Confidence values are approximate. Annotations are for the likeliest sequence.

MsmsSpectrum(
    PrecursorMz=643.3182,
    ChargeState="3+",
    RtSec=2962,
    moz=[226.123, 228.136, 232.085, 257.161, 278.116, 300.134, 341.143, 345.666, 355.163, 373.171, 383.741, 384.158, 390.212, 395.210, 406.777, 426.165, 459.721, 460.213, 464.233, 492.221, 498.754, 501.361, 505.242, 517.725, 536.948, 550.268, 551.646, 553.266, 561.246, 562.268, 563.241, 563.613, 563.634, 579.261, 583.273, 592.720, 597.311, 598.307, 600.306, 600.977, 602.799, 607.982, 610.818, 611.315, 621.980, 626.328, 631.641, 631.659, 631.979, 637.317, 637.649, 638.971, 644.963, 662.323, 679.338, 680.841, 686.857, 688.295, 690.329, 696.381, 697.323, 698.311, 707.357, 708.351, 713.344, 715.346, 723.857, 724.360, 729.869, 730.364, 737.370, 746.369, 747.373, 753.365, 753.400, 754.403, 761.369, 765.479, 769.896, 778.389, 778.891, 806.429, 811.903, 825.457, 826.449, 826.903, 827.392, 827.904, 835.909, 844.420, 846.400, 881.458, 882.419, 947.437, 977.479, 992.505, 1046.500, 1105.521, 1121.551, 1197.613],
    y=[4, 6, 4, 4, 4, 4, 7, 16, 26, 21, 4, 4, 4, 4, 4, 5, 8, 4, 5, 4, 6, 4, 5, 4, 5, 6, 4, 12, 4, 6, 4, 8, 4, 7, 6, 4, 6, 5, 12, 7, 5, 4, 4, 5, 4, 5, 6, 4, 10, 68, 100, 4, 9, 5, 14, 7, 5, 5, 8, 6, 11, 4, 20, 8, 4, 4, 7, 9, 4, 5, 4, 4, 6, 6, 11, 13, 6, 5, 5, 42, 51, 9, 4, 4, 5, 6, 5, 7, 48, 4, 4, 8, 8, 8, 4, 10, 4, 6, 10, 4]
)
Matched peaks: 464.233: y(3)+ +WMK | 579.261: y(4)+ +D | 707.357: y(5)+ +K | 806.429: y(6)+ +V | 992.505: y(7)+ +W | 1121.551: y(8)+ +E | 610.818: y(9)++ +V | 679.338: y(10)++ +H | 729.869: y(11)++ +T | 778.389: y(12)++ +P | 835.909: y(13)++ +D | 600.306: y(14)+++ +K | 373.171: b(3)+ +EKD | 561.246: y(4)-H2O+ | 395.210: y(6)-NH3++ | 826.903: y(13)-H2O++ | 827.392: y(13)-NH3++ | 355.163: b(3)-H2O+ | 553.266: b(5)-H2O+ | 690.329: b(6)-H2O+ | 345.666: b(6)-H2O++ | 459.721: b(8)-H2O++ | 460.213: b(8)-NH3++ | 723.857: b(12)-H2O++ | 724.360: b(12)-NH3++ | 882.419: b(14)-H2O++ | 637.317: prec-H2O+++ | 637.649: prec-NH3+++ | 611.315: y(9)++ isotope | 730.364: y(11)++ isotope | 778.891: y(12)++ isotope
Candidates, best first:
1. EKDPTHVEWVKDWMK, confident
Modified residues: none | Elemental formula: C88H130N22O25S | Intensity explained: 60% | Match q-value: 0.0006 | Neutral mass: 1926.933 Da | Order not fixed by the main ion series: W13-K15

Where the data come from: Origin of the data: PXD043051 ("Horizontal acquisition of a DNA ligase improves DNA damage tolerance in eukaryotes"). Biological source: Adineta vaga. Sample conditions: material: whole animal soluble protein extract. The digest was prepared with trypsin. The measurements were made on timsTOF Pro.